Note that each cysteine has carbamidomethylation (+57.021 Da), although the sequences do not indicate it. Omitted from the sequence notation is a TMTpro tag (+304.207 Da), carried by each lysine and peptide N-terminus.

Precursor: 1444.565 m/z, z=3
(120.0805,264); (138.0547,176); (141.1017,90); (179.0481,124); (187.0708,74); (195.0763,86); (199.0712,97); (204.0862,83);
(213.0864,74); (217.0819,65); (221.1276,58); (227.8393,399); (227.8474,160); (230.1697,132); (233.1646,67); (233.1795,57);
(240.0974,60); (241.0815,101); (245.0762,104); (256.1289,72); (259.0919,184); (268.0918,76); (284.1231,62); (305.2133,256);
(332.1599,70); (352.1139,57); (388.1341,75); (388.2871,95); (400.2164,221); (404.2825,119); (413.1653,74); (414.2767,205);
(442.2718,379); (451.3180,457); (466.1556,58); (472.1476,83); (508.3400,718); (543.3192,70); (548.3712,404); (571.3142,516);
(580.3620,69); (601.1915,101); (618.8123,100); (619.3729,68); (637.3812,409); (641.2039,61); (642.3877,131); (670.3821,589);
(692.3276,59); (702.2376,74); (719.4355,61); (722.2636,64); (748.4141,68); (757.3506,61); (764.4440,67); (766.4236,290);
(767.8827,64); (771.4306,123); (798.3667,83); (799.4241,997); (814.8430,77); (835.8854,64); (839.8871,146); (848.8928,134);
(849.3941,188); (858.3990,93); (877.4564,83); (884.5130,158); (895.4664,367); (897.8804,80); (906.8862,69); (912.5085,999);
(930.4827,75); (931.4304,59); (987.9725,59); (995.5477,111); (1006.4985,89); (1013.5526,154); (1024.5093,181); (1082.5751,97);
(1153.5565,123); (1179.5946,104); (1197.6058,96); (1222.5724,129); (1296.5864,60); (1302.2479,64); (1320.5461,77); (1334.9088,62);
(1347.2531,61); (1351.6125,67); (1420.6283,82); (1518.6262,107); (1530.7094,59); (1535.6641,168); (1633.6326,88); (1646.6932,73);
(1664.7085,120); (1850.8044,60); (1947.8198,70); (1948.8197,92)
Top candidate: HEVEITS(ph)DGM(ox)ETT(ph)FIDSVEDS(ph)ES(ph)EEEEEGK, about even, 45%; alternatively HEVEITS(ph)DGM(ox)ET(ph)TFIDSVEDS(ph)ES(ph)EEEEEGK, less likely, 35%; alternatively HEVEITS(ph)DGM(ox)ETTFIDS(ph)VEDS(ph)ES(ph)EEEEEGK, less likely, 5%
Protein's organism: Homo sapiens
Fragment matches (first sequence):
912.5085: b(5)+
799.4241: b(4)+
508.3400: y(2)+
670.3821: b(3)+
571.3142: b(2)+
451.3180: y(1)+
637.3812: y(3)+
442.2718: b(1)+
895.4664: y(5)+
766.4236: y(4)+
120.0805: imm(F)
305.2133: cleaved tag
400.2164: b(4)++
414.2767: a(1)+
259.0919: internal EE
1024.5093: y(6)+
884.5130: a(5)+
1013.5526: b(6)+
642.3877: a(3)+
1222.5724: y(8)-H3PO4+
771.4306: a(4)+
1153.5565: y(7)+
995.5477: b(6)-H2O+
245.0762: internal ED
241.0815: internal EE-H2O
1082.5751: b(7)-H3PO4+
1197.6058: b(8)-H3PO4+
1006.4985: y(6)-H2O+
1633.6326: y(11)-H3PO4+
877.4564: y(5)-H2O+
814.8430: b(11)++
1320.5461: y(8)+
388.1341: internal EEE
187.0708: internal EG
543.3192: a(2)+
906.8862: b(13)-H3PO4++
619.3729: y(3)-H2O+
748.4141: y(4)-H2O+
1351.6125: y(9)-H3PO4+
217.0819: internal ED-CO
1530.7094: b(11)-H3PO4+

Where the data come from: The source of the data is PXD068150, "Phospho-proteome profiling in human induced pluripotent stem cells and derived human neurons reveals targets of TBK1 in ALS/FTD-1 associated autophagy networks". Taxonomy: Homo sapiens. The study identifies TBK1 phosphorylation targets linked to ALS/FTD by comparing isogenic induced pluripotent stem cell lines with different TBK1 genotypes, both as proliferating stem cells and as induced excitatory neurons. Samples were multiplexed with TMTpro 18-plex labels and analysed by phosphoproteomics normalised to protein abundance. The sample: method: TMTpro 18-plex, Orbitrap HCD MS2. Proteins were proteolysed with trypsin. The experiment used HCD for fragmentation.